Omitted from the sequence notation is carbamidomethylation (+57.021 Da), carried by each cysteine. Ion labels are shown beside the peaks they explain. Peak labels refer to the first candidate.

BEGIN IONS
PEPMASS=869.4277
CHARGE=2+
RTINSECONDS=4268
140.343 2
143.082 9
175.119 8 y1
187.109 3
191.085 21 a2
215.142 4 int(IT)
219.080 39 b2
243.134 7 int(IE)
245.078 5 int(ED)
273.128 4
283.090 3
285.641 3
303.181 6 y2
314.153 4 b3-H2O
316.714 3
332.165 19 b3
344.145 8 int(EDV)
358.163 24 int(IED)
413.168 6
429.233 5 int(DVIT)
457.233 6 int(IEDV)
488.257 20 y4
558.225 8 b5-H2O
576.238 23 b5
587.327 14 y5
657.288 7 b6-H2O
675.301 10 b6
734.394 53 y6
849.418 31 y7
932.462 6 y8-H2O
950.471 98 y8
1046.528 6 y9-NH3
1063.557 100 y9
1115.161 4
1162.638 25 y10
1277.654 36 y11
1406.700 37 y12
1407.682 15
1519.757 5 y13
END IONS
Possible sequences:
1. SMIEDVITDFVNAQR | 99%
Calculated mass: 1736.8403 Da; Precursor error: +0.3 ppm; Backbone bonds with an ion: 12 of 14; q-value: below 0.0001; Taxon: Gibberella zeae; Precursor neutral mass: 1736.841 Da; Order not shown by the fragments: S1-M2, N12-A13

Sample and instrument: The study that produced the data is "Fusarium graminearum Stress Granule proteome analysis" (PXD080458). Sample organism: Fusarium graminearum. Conditions of this sample: extract: stress granule-enriched fraction. Enzymatic digestion was performed using trypsin. Instrument: Q Exactive.